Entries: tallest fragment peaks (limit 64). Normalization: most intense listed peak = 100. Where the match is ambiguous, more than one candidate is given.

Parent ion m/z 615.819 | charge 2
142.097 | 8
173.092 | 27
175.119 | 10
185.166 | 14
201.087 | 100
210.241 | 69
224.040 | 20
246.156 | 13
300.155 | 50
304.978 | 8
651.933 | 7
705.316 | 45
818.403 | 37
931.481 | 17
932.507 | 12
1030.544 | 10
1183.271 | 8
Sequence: AEVLLTNDEAR
Certainty: 0.99
Chemical formula: C51H87N15O20
Intensity explained: 68%
Cleavages seen: 6 of 10
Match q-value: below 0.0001
Species: Bacillus subtilis
Precursor neutral mass: 1229.623 Da
Fragment matches: {"175.119": "y1 +R", "246.156": "y2 +A", "705.316": "y6", "818.403": "y7 +L", "931.481": "y8 +L", "1030.544": "y9 +V", "201.087": "b2 +AE", "300.155": "b3 +V", "173.092": "a2"}

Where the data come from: Species of origin: Bacillus subtilis subsp. subtilis str. 168. B. subtilis 168 cells crosslinked in cell with DSSO or untreated, lysed, native size-exclusion co-fractionation, trypsin digestion, C18 cleanup; label-free LC-MS/MS on Q Exactive HF with Ultimate 3000, 90 min gradient; MaxQuant peak lists. Protease used: trypsin.